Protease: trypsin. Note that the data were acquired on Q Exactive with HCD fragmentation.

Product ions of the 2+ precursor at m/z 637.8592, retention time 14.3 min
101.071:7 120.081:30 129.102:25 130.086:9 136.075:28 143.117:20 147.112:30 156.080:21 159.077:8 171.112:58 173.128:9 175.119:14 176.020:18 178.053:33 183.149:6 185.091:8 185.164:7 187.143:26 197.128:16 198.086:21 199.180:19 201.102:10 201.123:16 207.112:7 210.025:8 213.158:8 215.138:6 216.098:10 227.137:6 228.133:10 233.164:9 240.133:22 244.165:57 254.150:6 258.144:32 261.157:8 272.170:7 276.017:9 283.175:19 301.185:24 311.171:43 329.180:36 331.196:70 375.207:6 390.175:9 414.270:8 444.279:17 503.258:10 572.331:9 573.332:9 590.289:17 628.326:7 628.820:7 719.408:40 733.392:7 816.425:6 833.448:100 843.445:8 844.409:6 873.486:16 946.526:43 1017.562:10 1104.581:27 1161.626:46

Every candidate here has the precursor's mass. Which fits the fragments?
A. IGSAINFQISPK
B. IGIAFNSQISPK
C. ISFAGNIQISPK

Option A. Matched b and y ions stand at 12 for A, 7 for B and 8 for C.

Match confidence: secure
Fragment matches: 101.071 [immonium Q], 120.081 [immonium F], 129.102 [y_1-H2O], 130.086 [y_1-NH3], 143.117 [a_2], 147.112 [y_1], 159.077 [internal SA], 171.112 [b_2], 173.128 [internal IS-CO], 185.091 [internal SP], 198.086 [internal GSA-H2O], 201.123 [internal IS], 216.098 [internal GSA], 227.137 [y_2-NH3], 228.133 [internal IN], 240.133 [b_3-H2O], 244.165 [y_2], 258.144 [b_3], 301.185 [a_4], 311.171 [b_4-H2O], 329.180 [b_4], 331.196 [y_3], 390.175 [internal NFQ], 444.279 [y_4], 503.258 [internal INFQ], 719.408 [y_6], 816.425 [y_7-NH3], 833.448 [y_7], 946.526 [y_8], 1017.562 [y_9], 1161.626 [y_11]